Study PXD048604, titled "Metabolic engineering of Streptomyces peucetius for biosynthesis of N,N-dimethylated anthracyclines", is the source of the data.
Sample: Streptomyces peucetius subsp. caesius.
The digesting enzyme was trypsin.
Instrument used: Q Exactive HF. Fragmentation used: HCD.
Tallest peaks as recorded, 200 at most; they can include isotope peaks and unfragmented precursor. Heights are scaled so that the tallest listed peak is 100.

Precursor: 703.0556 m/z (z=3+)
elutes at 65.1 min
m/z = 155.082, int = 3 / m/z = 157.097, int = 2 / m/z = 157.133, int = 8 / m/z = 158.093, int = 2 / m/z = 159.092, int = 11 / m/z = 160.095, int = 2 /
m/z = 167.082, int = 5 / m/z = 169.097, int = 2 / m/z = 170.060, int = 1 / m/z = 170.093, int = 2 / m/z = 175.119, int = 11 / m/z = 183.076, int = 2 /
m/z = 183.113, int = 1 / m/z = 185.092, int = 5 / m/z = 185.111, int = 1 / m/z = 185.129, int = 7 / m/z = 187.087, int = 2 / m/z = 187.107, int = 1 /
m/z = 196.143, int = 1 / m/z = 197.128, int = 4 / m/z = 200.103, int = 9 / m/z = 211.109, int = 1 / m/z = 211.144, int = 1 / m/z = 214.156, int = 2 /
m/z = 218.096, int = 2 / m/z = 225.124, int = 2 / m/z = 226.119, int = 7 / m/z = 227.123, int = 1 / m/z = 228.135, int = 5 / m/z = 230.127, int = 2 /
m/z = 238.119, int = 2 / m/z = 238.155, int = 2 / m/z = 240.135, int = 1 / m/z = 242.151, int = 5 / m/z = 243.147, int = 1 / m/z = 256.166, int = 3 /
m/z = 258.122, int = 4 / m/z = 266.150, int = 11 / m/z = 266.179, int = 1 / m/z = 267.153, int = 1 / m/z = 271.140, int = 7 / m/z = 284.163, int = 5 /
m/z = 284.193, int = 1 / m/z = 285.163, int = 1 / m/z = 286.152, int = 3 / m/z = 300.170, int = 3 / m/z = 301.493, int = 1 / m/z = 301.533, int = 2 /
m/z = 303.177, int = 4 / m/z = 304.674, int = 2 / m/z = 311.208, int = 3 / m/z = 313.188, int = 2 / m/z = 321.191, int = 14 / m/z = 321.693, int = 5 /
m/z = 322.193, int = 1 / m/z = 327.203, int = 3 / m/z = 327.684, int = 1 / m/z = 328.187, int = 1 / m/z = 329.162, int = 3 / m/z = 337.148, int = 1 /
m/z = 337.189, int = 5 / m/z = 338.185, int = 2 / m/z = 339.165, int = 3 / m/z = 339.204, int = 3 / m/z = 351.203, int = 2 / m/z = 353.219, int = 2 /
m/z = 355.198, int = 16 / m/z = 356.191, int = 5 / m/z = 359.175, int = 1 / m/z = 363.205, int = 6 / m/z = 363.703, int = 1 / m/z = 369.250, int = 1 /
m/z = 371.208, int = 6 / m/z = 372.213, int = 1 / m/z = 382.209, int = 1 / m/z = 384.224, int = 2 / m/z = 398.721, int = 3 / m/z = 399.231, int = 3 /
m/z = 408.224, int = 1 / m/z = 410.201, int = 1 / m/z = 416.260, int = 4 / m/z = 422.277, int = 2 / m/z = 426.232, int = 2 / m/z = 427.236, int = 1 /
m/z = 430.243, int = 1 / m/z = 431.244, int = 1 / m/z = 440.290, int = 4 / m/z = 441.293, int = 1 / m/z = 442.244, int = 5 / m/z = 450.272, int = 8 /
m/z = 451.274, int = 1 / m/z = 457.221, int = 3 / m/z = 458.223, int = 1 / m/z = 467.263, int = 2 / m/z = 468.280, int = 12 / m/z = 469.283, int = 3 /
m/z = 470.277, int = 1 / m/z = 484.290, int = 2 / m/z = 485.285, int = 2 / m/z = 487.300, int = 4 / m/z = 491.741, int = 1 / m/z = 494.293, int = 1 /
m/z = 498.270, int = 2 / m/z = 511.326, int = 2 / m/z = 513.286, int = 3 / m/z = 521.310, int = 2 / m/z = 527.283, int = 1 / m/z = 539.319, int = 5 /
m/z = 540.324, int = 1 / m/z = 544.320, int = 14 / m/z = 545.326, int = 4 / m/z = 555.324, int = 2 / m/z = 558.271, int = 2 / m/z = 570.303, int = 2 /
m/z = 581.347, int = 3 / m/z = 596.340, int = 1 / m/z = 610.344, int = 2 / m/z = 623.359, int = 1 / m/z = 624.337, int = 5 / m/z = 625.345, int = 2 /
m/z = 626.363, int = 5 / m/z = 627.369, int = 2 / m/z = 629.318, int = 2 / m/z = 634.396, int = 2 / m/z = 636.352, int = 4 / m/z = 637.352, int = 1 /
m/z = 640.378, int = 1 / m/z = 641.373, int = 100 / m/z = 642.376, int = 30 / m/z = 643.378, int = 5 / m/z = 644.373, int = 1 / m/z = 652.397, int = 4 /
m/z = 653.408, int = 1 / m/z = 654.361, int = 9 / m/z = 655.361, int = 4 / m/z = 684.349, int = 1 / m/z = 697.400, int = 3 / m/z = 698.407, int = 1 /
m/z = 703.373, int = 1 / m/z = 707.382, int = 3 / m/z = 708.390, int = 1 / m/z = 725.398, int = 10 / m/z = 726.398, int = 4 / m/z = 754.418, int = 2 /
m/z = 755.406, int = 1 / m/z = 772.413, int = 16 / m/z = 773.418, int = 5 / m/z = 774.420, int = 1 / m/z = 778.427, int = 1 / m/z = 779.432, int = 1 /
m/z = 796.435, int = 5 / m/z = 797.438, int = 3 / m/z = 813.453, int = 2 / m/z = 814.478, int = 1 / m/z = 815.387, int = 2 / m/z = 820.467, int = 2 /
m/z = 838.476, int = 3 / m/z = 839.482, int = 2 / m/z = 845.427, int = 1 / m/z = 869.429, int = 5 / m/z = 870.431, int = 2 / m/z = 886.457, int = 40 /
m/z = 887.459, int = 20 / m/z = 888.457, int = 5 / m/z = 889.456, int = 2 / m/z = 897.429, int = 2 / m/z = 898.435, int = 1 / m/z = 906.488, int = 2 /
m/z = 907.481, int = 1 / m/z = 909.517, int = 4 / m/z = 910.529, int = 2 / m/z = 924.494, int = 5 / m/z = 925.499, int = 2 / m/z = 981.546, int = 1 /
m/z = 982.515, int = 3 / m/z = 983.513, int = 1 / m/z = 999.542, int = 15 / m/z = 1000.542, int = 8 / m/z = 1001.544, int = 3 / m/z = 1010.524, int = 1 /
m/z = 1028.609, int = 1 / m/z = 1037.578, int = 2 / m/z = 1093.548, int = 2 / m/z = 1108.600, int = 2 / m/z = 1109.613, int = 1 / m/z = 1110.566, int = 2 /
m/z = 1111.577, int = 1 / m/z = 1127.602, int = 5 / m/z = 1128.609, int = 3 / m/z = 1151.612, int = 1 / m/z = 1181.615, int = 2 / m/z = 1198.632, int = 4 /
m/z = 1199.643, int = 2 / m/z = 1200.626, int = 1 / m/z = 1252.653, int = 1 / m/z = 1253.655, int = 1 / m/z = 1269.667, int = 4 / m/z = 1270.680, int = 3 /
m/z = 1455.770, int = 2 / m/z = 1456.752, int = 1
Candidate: LAPSVALWAAQINMPGALQR
Est. probability: 99%
Chemical formula: C95H155N27O25S
Error: +2.0 ppm
Intensity explained: 73%
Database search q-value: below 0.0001
Observed mass: 2106.145 Da
Order not shown by the fragments: L1-A2, P3-V5
Fragment annotation:
- y1, 175.12
- y2, 303.18
- y3, 416.26
- y4, 487.30
- y5, 544.32
- y6, 641.37
- y6(2+), 321.19
- y7, 772.41
- y8, 886.46
- y9, 999.54
- y10, 1127.60
- y11, 1198.63
- y12, 1269.67
- y13, 1455.77
- b2, 185.13
- b5, 468.28
- b6, 539.32
- b7, 652.40
- b8, 838.48
- b9, 909.52
- b11, 1108.60
- y1-NH3, 158.09
- y2-NH3, 286.15
- y3-NH3, 399.23
- y4-NH3, 470.28
- y6-NH3, 624.34
- y8-NH3, 869.43
- y9-NH3, 982.52
- y10-NH3, 1110.57
- y11-NH3, 1181.62
- y12-NH3, 1252.65
- b4-H2O, 351.20
- b5-H2O, 450.27
- b6-H2O, 521.31
- b7-H2O, 634.40
- b8-H2O, 820.47
- a2, 157.13
- a5, 440.29
- a6, 511.33
- int(PG), 155.08
- int(PS-CO), 157.10
- int(PS-H2O), 167.08
- int(AP), 169.10
- int(PS), 185.09
- int(SV), 187.11
- int(AQ), 200.10
- int(QI-CO), 214.16
- int(PGA), 226.12
- int(IN), 228.14
- int(WA-CO), 230.13
- int(QI), 242.15
- int(WA), 258.12
- int(AAQ), 271.14
- int(LW), 300.17
- int(AQI), 313.19
- int(WAA), 329.16
- int(PGAL), 339.20
- int(APSV), 355.20
- int(QIN), 356.19
- int(INM), 359.18
- int(ALW), 371.21
- int(AAQI), 384.22
- int(ALWA), 442.24
- int(WAAQ), 457.22
- int(PGALQ), 467.26
- int(PSVALW), 654.36
- immonium W, 159.09
- immonium W+i, 160.10
- int(PGA)+i, 227.12
- y6(2+)+i, 321.69
- y6(2+)+2i, 322.19
- int(ALW)+i, 372.21
- a5+i, 441.29
- b5-H2O+i, 451.27
- int(WAAQ)+i, 458.22
- b5+i, 469.28
- b6+i, 540.32
- y5+i, 545.33
- y6-NH3+i, 625.35
- y6+i, 642.38
- y6+2i, 643.38
- int(PSVALW)+i, 655.36
- y7+i, 773.42
- y7+2i, 774.42
- b8+i, 839.48
- y8-NH3+i, 870.43
- y8+i, 887.46
- y8+2i, 888.46
- y8+3i, 889.46
- y9-NH3+i, 983.51
- y9+i, 1000.54
- y9+2i, 1001.54
- y10-NH3+i, 1111.58
- y10+i, 1128.61
- y11+i, 1199.64
- y12-NH3+i, 1253.66
- y12+i, 1270.68